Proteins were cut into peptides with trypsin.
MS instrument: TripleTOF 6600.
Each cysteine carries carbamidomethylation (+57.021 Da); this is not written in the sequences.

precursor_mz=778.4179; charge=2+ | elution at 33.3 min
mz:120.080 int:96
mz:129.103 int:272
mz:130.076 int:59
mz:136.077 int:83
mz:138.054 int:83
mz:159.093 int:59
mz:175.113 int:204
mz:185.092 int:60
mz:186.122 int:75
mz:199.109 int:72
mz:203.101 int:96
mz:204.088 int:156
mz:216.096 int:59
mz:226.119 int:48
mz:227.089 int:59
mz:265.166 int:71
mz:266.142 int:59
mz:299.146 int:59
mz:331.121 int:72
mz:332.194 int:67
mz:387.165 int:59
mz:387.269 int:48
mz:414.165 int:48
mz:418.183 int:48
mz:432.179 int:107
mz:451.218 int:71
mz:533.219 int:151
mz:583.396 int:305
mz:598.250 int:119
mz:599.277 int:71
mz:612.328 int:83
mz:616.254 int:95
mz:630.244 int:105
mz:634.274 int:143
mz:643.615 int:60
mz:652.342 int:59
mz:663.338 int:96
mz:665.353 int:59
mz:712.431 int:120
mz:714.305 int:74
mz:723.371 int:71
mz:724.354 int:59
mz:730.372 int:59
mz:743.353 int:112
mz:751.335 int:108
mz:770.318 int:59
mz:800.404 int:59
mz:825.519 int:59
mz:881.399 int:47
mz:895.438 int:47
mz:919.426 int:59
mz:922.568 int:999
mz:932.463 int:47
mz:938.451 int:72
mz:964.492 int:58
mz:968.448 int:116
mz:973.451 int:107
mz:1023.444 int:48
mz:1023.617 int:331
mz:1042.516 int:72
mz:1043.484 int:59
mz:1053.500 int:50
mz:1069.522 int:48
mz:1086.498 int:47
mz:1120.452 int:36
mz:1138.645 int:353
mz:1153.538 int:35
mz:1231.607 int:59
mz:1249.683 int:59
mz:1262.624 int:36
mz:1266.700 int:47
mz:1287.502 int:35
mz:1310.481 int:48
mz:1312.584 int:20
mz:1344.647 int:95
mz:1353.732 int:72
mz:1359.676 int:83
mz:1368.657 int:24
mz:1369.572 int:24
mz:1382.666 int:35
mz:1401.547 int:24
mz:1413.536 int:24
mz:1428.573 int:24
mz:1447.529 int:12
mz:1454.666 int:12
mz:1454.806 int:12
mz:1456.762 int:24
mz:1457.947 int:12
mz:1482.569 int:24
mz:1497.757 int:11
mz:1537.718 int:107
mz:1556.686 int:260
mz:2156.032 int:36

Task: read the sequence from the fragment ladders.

For precursor m/z 778.4179 and charge 2+: neutral mass 1554.821 Da.

y series from the C-terminal end, starting value H2O + H+ (19.018):
y ion 387.269: +368.251 = a gap (residues unknown)
y ion 583.396: +196.127 = a gap (could be P + V, in either order)
y ion 712.431: +129.035 = E
y ion 825.519: +113.088 = L/I
y ion 922.568: +97.049 = P
y ion 1023.617: +101.049 = T
y ion 1138.645: +115.028 = D
y ion 1266.700: +128.055 = Q
y ion 1353.732: +87.032 = S
Step from the last y ion to MH+: 202.10 = a gap (could be A + M, or T + T, in either order)

Reading from the N-terminal end, the b series starts at a proton (1.007):
b2 203.101: +202.094 = a gap (could be A + M, or T + T, in either order)
b ion 533.219: +330.118 = a gap (residues unknown)
b ion 634.274: +101.055 = T
b ion 973.451: +339.177 = a gap (residues unknown)

Putting the steps together: {202.094}SQDTPLE{196.127}{368.251}. This is not a full sequence. L is written for L/I.

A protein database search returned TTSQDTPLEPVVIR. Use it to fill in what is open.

- TT: calculated 202.095, observed 202.094
- PV: calculated 196.121, observed 196.127
- VIR: calculated 368.254, observed 368.251
Peptide mass: 1554.825 Da (calculated).

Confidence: very high
Ion assignments:
- 185.092: b2-H2O
- 203.101: b2
- 387.269: y3
- 533.219: b5
- 583.396: y5
- 616.254: b6-H2O
- 634.274: b6
- 712.431: y6
- 714.305: b7-NH3
- 825.519: y7
- 922.568: y8
- 973.451: b9
- 1023.617: y9
- 1138.645: y10
- 1249.683: y11-NH3
- 1266.700: y11
- 1353.732: y12
- 1454.806: y13